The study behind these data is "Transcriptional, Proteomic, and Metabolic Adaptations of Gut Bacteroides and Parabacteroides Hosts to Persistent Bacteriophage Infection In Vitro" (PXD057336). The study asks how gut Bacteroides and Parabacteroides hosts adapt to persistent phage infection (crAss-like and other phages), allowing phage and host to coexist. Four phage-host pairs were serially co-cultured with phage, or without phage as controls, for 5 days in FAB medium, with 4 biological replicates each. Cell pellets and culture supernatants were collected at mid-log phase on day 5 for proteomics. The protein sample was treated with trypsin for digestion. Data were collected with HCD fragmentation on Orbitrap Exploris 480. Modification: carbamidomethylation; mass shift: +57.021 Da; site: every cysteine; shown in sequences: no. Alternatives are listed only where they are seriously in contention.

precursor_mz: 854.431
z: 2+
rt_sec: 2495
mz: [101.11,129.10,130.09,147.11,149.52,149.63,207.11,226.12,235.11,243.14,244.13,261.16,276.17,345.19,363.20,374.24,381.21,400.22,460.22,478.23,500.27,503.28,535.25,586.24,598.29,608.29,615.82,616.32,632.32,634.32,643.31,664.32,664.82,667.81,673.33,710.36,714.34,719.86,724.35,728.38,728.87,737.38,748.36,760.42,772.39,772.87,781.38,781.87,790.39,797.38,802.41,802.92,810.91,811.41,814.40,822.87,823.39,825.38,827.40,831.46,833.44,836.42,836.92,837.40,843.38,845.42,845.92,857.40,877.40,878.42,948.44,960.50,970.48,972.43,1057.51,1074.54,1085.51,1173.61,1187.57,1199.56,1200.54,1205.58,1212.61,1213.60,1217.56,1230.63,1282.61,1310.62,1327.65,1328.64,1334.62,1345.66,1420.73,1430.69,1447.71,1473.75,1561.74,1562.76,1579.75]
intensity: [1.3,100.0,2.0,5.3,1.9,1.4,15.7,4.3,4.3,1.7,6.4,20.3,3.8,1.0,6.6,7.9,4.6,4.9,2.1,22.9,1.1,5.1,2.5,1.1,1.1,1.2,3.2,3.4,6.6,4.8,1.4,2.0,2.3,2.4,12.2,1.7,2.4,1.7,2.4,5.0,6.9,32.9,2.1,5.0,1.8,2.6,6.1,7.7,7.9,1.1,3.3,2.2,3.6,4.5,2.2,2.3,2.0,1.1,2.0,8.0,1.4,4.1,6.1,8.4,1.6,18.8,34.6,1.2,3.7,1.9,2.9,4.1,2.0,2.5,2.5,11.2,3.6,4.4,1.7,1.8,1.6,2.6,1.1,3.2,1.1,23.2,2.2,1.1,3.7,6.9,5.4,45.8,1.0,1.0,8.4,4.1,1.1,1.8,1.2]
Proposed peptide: SFKDGVNEAKEEINK
Conf.: secure, 99%
Lower-ranked matches: none
Modified residues: none; Formula: C73H118N20O27; Intensity explained: 85%; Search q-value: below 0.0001; Observed mass: 1706.847 Da
Peak assignments:
  101.11 imm. K
  129.10 y1-H2O
  130.09 y1-NH3
  147.11 y1
  207.11 a2
  235.11 b2
  243.14 y2-H2O
  244.13 y2-NH3
  261.16 y2
  276.17 int FK
  345.19 b3-H2O
  363.20 b3
  374.24 y3
  400.22 int KDGV
  460.22 b4-H2O
  478.23 b4
  500.27 int KEEI
  503.28 y4
  535.25 b5
  615.82 y11^2
  616.32 y11^2 M+1
  632.32 y5
  634.32 b6
  664.32 y12-H2O^2
  664.82 y12-NH3^2
  667.81 b12^2
  673.33 y12^2
  724.35 b13^2
  728.38 y13-H2O^2
  728.87 y13-NH3^2
  737.38 y13^2
  748.36 b7
  760.42 y6
  772.87 b14-NH3^2
  781.38 b14^2
  781.87 b14^2 M+1
  802.41 y14-NH3^2
  810.91 y14^2
  811.41 y14^2 M+1
  831.46 y7
  845.42 precursor-H2O^2
  845.92 precursor-NH3^2
  877.40 b8
  948.44 b9
  960.50 y8
  1057.51 y9-NH3
  1074.54 y9
  1173.61 y10
  1187.57 b11-H2O
  1205.58 b11
  1212.61 y11-H2O
  1213.60 y11-NH3
  1230.63 y11
  1327.65 y12-H2O
  1328.64 y12-NH3
  1334.62 b12
  1345.66 y12
  1447.71 b13
  1473.75 y13
  1561.74 b14